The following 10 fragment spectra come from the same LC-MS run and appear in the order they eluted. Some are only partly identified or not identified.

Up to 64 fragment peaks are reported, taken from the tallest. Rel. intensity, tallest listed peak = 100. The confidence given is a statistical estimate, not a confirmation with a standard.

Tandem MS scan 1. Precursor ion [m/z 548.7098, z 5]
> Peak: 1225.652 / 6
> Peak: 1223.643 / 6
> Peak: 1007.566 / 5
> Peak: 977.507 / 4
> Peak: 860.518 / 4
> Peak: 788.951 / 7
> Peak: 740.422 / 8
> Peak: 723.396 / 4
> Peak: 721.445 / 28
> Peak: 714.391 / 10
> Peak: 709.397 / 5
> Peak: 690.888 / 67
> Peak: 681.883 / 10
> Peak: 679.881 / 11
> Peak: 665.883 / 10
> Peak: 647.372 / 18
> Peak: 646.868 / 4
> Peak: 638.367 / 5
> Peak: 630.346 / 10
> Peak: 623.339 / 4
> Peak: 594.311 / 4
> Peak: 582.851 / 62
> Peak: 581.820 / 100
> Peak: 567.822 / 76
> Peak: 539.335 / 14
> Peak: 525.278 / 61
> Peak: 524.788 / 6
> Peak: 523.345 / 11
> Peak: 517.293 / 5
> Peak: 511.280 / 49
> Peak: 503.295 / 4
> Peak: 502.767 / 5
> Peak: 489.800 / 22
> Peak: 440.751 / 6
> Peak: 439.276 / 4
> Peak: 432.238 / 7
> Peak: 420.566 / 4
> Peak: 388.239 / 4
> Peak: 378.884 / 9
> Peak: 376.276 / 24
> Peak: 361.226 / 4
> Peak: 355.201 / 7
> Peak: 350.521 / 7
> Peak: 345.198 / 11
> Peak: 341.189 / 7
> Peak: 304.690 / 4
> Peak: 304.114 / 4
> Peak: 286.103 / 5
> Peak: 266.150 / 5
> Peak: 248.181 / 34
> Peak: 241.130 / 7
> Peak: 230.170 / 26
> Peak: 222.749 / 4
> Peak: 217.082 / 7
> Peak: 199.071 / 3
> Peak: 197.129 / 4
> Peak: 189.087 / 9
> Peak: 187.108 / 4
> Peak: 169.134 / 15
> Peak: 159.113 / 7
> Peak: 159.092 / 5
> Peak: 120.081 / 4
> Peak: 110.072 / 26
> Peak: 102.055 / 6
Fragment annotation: Imm-E = 102.055; Imm-H = 110.072; Imm-F = 120.081; Imm-W = 159.092; VS-CO internal = 159.113; PV-CO internal = 169.134; VS internal = 187.108; SE-CO internal = 189.087; PV internal = 197.129; SE-H2O internal = 199.071; SE internal = 217.082; intact tag = 230.170; SES-H2O internal = 286.103; SES internal = 304.114; b1 = 345.198; b7 3+ = 350.521; b4 2+ = 355.201; y4 2+ = 361.226; y1 = 376.276; a2 = 388.239; b9 3+ = 420.566; b6 2+ = 432.238; y5 2+ = 439.276; y6 2+ = 489.800; y2 = 523.345; b7 2+ = 525.278; y7 2+ = 539.335; b8 2+ = 581.820; y8 2+ = 582.851; b9 2+ = 630.346; y9-H2O 2+ = 638.367; y9 2+ = 647.372; b10 2+ = 679.881; y10-H2O 2+ = 681.883; y10 2+ = 690.888; b4 = 709.397; b11-H2O 2+ = 714.391; y4 = 721.445; b11 2+ = 723.396; y11 2+ = 740.422; y12 2+ = 788.951; y5-NH3 = 860.518
Matches: {"[TMT6plex]-DAHRPGWLPVSESVTRPTFK[TMT6plex] with an M+1 precursor": "near certain, 99%"}

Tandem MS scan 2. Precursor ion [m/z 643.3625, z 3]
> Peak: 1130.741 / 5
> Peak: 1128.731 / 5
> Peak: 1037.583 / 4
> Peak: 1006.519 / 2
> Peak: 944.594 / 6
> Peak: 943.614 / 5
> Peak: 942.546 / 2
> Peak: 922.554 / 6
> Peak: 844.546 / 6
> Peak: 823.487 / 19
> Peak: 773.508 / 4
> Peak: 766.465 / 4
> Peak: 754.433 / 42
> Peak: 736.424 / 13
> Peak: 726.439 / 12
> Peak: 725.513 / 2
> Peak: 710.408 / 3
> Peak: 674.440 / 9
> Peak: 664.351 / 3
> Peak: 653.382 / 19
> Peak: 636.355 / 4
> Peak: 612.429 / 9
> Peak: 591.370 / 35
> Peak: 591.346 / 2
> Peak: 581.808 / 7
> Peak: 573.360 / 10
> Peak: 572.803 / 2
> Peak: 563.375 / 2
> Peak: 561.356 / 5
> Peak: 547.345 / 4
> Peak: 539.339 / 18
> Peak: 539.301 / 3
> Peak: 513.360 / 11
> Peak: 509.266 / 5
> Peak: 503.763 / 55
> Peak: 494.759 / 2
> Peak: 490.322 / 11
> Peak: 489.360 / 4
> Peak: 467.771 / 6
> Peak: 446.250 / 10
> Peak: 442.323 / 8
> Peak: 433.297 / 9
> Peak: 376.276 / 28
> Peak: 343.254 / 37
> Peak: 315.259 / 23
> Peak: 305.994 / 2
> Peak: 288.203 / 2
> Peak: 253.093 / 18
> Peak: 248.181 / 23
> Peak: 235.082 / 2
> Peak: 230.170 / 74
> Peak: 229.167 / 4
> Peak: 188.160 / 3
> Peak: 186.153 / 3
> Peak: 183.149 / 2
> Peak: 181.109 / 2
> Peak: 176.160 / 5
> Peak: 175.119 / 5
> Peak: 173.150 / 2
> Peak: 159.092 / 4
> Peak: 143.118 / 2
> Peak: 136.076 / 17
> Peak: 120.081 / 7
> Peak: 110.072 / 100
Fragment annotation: Imm-H = 110.072; Imm-F = 120.081; Imm-Y = 136.076; intact tag = 230.170; HD internal = 253.093; a1 = 315.259; b1 = 343.254; y1 = 376.276; b5 2+ = 446.250; b2 = 490.322; b6-H2O 2+ = 494.759; b6 2+ = 503.763; y2 = 539.339; a3 = 563.375; b8-H2O 2+ = 572.803; b3-H2O = 573.360; b8 2+ = 581.808; b3 = 591.370; y3-NH3 = 636.355; y3 = 653.382; a4 = 726.439; b4-H2O = 736.424; b4 = 754.433; y4 = 766.465; y5 = 823.487; y6 = 922.554; b6 = 1006.519; y7 = 1037.583
Matches: {"[TMT6plex]-IFTYHDVGLNYK[TMT6plex]": "near certain, 99%"}

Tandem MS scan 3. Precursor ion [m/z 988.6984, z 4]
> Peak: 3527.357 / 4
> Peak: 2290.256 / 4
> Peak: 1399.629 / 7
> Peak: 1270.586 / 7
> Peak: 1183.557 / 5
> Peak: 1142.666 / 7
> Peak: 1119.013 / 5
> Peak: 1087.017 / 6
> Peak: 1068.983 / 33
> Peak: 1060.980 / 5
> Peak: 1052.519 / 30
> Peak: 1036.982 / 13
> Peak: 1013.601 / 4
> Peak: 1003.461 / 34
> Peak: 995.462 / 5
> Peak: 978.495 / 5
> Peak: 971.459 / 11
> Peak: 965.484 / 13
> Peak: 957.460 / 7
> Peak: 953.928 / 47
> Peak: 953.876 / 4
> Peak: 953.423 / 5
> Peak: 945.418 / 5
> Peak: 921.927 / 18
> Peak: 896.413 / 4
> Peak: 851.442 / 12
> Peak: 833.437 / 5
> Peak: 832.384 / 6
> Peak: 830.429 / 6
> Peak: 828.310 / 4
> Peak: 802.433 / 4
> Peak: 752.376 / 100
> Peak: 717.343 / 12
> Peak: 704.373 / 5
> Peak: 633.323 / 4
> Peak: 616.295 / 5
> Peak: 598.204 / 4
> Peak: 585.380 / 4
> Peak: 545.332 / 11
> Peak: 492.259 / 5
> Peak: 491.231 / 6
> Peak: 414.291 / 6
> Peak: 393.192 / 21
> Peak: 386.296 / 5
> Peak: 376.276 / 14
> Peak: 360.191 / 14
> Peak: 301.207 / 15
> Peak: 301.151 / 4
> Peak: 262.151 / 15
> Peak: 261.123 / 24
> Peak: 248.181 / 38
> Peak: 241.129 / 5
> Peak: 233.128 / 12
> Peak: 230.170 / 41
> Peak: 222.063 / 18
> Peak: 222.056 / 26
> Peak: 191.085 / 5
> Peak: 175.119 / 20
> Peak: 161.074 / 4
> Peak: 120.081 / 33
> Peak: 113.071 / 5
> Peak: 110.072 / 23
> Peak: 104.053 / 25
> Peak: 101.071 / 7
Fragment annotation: Imm-Q = 101.071; Imm-M = 104.053; Imm-H = 110.072; y1 = 175.119; intact tag = 230.170; PY-CO internal = 233.128; PY internal = 261.123; y2 = 262.151; SNV internal = 301.151; b1 = 301.207; VPY internal = 360.191; a2 = 386.296; y3 = 393.192; b2 = 414.291; PYVM internal = 491.231; y4 = 492.259; b3 = 545.332; y6 = 752.376; b13 2+ = 832.384; y7-H2O = 833.437; y7 = 851.442; b14 2+ = 896.413; b15-NH3 2+ = 945.418; b15 2+ = 953.928; y8 = 965.484; b7 = 978.495; b16 2+ = 1003.461; y9 = 1052.519; b17 2+ = 1068.983; y10 = 1183.557; y11 = 1270.586; y12 = 1399.629
Matches: {"[TMT6plex]-AIMM[Oxidation]ASQSLMC[Carbamidomethyl]GHQDVMVAGGMESMSNVPYVMSR with an M+1 precursor": "very likely, 95%"}

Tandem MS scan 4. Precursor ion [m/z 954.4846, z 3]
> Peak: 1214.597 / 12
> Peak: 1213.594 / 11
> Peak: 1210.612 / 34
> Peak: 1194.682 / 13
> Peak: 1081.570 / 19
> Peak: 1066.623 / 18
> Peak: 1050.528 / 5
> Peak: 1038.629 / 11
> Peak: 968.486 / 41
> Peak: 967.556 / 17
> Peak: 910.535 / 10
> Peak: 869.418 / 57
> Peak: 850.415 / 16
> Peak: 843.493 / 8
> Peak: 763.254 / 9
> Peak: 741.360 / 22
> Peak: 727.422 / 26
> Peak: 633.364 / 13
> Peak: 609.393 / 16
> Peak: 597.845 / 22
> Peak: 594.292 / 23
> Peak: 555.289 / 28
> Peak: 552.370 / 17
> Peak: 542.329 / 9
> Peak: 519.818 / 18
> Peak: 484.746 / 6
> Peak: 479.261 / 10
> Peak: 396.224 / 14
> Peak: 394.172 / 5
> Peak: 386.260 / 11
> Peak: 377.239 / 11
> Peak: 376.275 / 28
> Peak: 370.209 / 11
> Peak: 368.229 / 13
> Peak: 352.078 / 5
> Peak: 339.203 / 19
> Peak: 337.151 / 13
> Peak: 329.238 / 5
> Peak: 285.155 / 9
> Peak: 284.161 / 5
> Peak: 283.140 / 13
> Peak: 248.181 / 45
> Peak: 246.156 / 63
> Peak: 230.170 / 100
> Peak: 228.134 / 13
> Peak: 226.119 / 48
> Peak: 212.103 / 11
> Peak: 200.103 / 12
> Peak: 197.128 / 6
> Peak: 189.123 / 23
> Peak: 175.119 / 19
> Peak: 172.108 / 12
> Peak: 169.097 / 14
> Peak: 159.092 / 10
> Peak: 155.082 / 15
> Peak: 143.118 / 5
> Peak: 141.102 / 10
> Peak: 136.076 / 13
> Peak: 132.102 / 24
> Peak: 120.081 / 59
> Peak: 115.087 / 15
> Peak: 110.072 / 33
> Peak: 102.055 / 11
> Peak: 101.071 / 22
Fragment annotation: Imm-Q = 101.071; Imm-E = 102.055; Imm-H = 110.072; Imm-F = 120.081; Imm-Y = 136.076; y1 = 175.119; intact tag = 230.170; y2 = 246.156; b1 = 377.239; y5 = 555.289; b3 = 594.292; b4 = 741.360; y8 = 850.415; b5 = 869.418; b6 = 968.486; y10 = 1050.528; b7 = 1081.570; b8 = 1210.612; y11 = 1213.594; y11 M+1 = 1214.597
Matches: {"[TMT6plex]-FC[Carbamidomethyl]GFQVLEPQ[Deamidated]LVYSIGHTPPDAR": "toss-up, 50%", "[TMT6plex]-FC[Carbamidomethyl]GFQVLEPQLVYSIGHTPPDAR with an M+1 precursor": "long shot, 35%"}
A deamidated peptide is hard to tell from a heavier isotope of the unmodified one.

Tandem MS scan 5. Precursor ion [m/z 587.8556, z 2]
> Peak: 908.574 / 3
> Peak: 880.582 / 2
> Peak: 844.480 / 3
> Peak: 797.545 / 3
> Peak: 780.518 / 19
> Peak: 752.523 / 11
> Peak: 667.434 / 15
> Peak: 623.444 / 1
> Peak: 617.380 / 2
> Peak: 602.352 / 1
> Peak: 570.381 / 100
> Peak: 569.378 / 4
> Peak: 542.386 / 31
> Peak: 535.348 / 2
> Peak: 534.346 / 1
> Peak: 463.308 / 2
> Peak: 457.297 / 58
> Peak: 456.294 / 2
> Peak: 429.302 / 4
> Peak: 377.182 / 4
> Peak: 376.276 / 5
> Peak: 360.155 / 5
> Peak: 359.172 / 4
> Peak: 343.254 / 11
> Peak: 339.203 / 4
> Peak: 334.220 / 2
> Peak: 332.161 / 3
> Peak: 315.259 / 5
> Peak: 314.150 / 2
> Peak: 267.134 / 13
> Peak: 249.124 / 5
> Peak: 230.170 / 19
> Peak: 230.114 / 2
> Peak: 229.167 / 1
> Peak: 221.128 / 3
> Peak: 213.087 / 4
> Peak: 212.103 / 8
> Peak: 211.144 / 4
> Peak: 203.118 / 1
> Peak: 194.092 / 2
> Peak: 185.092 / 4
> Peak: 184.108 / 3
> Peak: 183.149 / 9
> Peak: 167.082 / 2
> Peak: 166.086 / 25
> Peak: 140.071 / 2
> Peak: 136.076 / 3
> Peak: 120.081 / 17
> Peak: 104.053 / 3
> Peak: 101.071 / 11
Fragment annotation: Imm-Q = 101.071; Imm-F = 120.081; y1 = 166.086; LP-CO internal = 183.149; LP internal = 211.144; QT-H2O internal = 212.103; QT internal = 230.114; intact tag = 230.170; y2-H2O = 249.124; y2 = 267.134; a1 = 315.259; PIQ internal = 339.203; b1 = 343.254; y3-H2O = 377.182; a2 = 429.302; b2 = 457.297; a3 = 542.386; b3 = 570.381; b4 = 667.434; a5 = 752.523; b5 = 780.518; a6 = 880.582; b6 = 908.574
Matches: {"[TMT6plex]-INLPIQTF": "near certain, 99%"}

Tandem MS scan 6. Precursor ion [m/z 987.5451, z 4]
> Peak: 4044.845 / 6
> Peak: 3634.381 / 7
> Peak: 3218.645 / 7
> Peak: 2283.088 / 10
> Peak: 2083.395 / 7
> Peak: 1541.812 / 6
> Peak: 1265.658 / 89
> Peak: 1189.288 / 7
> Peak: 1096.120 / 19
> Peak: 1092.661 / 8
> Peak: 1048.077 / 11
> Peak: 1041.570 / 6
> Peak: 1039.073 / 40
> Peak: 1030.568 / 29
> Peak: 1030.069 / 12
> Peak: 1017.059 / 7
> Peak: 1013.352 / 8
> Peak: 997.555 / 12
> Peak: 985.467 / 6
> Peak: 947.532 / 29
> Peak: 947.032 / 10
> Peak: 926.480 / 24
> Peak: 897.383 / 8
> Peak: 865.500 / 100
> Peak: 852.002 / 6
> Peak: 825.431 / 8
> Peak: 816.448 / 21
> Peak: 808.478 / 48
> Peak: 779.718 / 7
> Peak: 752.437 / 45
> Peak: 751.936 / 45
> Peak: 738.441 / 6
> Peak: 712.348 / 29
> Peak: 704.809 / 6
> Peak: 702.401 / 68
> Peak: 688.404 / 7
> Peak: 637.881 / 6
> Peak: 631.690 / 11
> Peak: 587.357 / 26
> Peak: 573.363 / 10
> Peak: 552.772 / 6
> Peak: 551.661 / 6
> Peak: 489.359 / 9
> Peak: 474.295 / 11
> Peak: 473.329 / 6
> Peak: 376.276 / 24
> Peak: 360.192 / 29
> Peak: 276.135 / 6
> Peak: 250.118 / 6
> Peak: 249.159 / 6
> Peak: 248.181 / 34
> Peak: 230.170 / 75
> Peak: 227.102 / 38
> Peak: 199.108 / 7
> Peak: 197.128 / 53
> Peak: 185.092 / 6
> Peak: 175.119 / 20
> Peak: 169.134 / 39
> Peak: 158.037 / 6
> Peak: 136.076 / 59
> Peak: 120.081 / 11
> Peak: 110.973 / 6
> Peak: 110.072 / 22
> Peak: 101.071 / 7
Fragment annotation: Imm-Q = 101.071; Imm-H = 110.072; Imm-Y = 136.076; PV-CO internal = 169.134; y1 = 175.119; PV internal = 197.128; PE-CO internal = 199.108; PE internal = 227.102; intact tag = 230.170; PVY internal = 360.192; b2 = 474.295; b3 = 573.363; b6 2+ = 587.357; b7 2+ = 637.881; b8 2+ = 702.401; y7 = 712.348; b9 2+ = 751.936; b9 2+ M+1 = 752.437; b10 2+ = 808.478; b5 = 816.448; y8 = 825.431; b11 2+ = 865.500; y9 = 926.480; b12 2+ = 947.032; b12 2+ M+1 = 947.532; b13 2+ = 997.555; b14-H2O 2+ = 1039.073; b14 2+ = 1048.077; y12 = 1265.658; y14 = 1541.812
Matches: {"[TMT6plex]-MLVQDK[TMT6plex]TEVLNYTTIPVYLPEITIGAHQGSR with an M+2 precursor": "near certain, 99%"}

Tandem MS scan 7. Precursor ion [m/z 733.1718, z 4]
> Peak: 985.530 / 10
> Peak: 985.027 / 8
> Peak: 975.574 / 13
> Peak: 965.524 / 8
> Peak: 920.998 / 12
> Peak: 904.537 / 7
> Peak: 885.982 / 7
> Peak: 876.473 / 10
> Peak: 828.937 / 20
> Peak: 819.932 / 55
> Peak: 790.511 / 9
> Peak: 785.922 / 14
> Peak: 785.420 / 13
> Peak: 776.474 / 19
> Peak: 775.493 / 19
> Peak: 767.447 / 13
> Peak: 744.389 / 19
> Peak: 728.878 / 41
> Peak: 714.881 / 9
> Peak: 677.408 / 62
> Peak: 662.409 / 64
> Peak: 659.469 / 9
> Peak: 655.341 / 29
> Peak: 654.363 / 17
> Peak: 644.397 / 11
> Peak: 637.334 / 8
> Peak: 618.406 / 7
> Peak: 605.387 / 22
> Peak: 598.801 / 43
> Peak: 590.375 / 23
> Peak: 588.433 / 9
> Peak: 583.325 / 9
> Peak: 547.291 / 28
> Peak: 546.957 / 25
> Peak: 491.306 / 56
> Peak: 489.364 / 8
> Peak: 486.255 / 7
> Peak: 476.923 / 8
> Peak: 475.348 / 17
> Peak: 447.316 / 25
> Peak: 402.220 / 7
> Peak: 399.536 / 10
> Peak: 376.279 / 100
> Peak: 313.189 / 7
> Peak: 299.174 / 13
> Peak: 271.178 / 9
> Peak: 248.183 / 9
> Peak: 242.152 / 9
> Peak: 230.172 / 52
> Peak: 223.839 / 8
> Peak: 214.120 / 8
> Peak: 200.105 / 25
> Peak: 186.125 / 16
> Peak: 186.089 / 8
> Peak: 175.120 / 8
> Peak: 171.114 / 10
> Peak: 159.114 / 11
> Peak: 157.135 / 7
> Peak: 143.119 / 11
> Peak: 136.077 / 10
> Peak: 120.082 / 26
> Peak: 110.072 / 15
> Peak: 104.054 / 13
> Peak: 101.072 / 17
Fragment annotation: Imm-Q = 101.072; Imm-H = 110.072; Imm-F = 120.082; LG-CO internal = 143.119; LG internal = 171.114; AQ internal = 200.105; intact tag = 230.172; b2-H2O 2+ = 242.152; IAQ internal = 313.189; y1 = 376.279; b9 3+ = 399.536; y2 = 447.316; b11 3+ = 486.255; b9 2+ = 598.801; y4 = 605.387; y5-H2O = 644.397; b10 2+ = 655.341; y5 = 662.409; b11 2+ = 728.878; b5 = 744.389; y6 = 775.493; b12 2+ = 785.420; b12 2+ M+1 = 785.922; b13-H2O 2+ = 819.932; b13 2+ = 828.937; b14-H2O 2+ = 876.473; b15 2+ = 920.998; b16 2+ = 985.027; b16 2+ M+1 = 985.530
Matches: {"[TMT6plex]-RDGADIHSDLFISIAQAILGGTAK[TMT6plex] with an M+2 precursor": "very likely, 90%"}

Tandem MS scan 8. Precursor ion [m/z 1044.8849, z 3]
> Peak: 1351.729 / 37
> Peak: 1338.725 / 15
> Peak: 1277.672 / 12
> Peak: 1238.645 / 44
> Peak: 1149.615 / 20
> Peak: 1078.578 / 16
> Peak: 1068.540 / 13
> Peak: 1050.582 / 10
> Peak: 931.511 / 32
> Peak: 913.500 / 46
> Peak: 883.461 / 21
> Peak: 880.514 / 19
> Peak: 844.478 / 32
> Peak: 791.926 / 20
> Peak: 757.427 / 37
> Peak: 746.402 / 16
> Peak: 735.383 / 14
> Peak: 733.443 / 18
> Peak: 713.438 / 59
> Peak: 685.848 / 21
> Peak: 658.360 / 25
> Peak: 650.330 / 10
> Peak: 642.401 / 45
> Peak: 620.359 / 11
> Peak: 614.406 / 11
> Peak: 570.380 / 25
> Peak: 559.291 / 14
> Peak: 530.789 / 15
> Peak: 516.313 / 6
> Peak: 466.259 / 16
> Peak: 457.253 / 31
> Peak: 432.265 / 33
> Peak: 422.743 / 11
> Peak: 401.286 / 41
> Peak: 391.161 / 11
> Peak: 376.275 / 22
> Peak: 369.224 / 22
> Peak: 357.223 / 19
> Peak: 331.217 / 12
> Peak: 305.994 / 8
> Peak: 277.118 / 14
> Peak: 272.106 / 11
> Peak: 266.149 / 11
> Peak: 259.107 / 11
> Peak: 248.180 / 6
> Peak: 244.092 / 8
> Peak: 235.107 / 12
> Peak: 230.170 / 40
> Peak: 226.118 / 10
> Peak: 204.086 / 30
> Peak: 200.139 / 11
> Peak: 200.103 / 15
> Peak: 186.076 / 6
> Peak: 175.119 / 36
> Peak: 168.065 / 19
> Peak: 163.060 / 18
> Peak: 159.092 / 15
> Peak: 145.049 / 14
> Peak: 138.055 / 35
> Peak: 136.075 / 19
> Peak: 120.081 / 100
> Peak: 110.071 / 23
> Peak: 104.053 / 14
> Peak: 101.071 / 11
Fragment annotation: Imm-Q = 101.071; Imm-M = 104.053; Imm-H = 110.071; Imm-F = 120.081; y1 = 175.119; AQ internal = 200.103; intact tag = 230.170; SF internal = 235.107; EN internal = 244.092; FE-H2O internal = 259.107; FE internal = 277.118; b1 = 331.217; FEN internal = 391.161; y3 = 401.286; b2 = 432.265; y4 = 516.313; a4 = 614.406; b4 = 642.401; b5 = 713.438; y6 = 746.402; b6 = 844.478; y7 = 883.461; b7-H2O = 913.500; b7 = 931.511; a8 = 1050.582; y9 = 1068.540; b8 = 1078.578; b9 = 1149.615; y11 = 1238.645; b10 = 1277.672; y12 = 1351.729
Matches: {"[TMT6plex]-TTPIAMSFAQFENILGINAHTEDLLR with an M+1 precursor": "very likely, 95%"}

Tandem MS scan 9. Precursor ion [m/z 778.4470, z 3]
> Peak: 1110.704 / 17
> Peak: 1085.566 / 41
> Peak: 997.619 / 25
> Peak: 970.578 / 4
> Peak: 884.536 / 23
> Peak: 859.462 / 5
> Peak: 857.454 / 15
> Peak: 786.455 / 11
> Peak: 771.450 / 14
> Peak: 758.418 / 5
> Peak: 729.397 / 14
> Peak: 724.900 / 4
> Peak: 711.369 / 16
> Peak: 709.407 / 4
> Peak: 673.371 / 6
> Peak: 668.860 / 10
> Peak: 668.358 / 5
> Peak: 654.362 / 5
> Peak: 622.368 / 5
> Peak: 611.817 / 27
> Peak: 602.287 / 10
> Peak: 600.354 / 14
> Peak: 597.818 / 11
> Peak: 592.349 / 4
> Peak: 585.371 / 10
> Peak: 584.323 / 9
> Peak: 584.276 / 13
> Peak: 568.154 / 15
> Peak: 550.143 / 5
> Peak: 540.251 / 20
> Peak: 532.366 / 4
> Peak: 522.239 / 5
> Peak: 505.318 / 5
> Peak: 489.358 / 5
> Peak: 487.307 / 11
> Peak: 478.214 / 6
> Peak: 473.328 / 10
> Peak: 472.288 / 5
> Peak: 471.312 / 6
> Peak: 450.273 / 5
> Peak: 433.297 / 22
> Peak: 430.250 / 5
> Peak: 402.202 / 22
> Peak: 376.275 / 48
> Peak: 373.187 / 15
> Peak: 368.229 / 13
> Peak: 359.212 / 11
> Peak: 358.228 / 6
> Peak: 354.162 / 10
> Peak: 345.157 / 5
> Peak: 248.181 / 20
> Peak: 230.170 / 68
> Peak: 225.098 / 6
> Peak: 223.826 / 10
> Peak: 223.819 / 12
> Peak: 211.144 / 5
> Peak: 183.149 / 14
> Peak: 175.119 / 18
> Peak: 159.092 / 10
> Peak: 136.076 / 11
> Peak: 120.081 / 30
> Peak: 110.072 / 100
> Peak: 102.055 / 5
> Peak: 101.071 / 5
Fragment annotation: Imm-Q = 101.071; Imm-E = 102.055; Imm-H = 110.072; Imm-W = 159.092; y1 = 175.119; PI-CO internal = 183.149; PI internal = 211.144; intact tag = 230.170; b1 = 358.228; y3-NH3 = 368.229; b2 = 471.312; y4 = 472.288; y5 = 585.371; b3 = 600.354; b8 2+ = 611.817; b9 2+ = 668.358; b9 2+ M+1 = 668.860; b10 2+ = 724.900; b4 = 729.397; y6 = 771.450; b5 = 857.454; y7 = 884.536; y8 = 997.619; b7 = 1085.566; y9 = 1110.704
Matches: {"[TMT6plex]-QLEEQLDHLLLWLSPIR with an M+1 precursor": "near certain, 99%"}

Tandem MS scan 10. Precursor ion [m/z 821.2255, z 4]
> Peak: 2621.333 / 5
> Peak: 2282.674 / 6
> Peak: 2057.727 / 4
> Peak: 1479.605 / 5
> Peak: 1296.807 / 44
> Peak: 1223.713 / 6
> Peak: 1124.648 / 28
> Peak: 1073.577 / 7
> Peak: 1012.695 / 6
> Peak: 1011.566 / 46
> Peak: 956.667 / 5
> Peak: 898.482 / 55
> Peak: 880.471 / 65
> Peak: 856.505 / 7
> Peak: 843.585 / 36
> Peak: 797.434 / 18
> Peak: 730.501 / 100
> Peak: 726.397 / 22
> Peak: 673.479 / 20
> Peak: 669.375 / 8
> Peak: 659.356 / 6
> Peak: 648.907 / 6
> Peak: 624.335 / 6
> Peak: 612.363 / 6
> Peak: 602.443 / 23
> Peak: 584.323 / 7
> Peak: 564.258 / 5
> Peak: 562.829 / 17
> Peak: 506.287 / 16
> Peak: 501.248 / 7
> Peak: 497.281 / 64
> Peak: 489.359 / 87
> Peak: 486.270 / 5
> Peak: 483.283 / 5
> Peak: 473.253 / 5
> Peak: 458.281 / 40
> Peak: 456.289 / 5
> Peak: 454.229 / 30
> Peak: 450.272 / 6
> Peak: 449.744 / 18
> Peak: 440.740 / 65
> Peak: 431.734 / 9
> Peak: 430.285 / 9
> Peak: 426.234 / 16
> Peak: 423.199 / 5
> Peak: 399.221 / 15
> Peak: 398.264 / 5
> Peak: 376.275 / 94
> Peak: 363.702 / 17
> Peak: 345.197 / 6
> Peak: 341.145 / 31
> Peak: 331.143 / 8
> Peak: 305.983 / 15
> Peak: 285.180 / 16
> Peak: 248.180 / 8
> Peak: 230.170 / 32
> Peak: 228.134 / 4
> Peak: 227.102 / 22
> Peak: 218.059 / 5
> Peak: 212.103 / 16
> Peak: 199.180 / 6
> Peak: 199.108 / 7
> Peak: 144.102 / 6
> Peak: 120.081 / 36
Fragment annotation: Imm-F = 120.081; PE-CO internal = 199.108; PN internal = 212.103; C[Carbamidomethyl]G internal = 218.059; PE internal = 227.102; NL internal = 228.134; intact tag = 230.170; GLC[Carbamidomethyl] internal = 331.143; PEN internal = 341.145; b1 = 345.197; y1 = 376.275; a2 = 430.285; IPEN internal = 454.229; b2 = 458.281; y2 = 489.359; y3 = 602.443; PENLIG internal = 624.335; y10 2+ = 648.907; b4 = 669.375; y4 = 673.479; b5 = 726.397; y5 = 730.501; b6 = 797.434; y6 = 843.585; b7-H2O = 880.471; b7 = 898.482; y7 = 956.667; b8 = 1011.566; b9 = 1124.648; b10 = 1223.713; y10 = 1296.807
Matches: {"[TMT6plex]-DIPNGATLLVGGFGLC[Carbamidomethyl]GIPENLIGALLK[TMT6plex] with an M+1 precursor": "near certain, 99%"}

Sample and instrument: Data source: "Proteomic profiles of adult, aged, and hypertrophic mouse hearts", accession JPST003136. The origin of the sample is Mus musculus. Conditions of this sample: strain: C57BL/6J; material: heart left ventricle. Protease: trypsin. Instrument used: Q Exactive. Fragmentation used: HCD.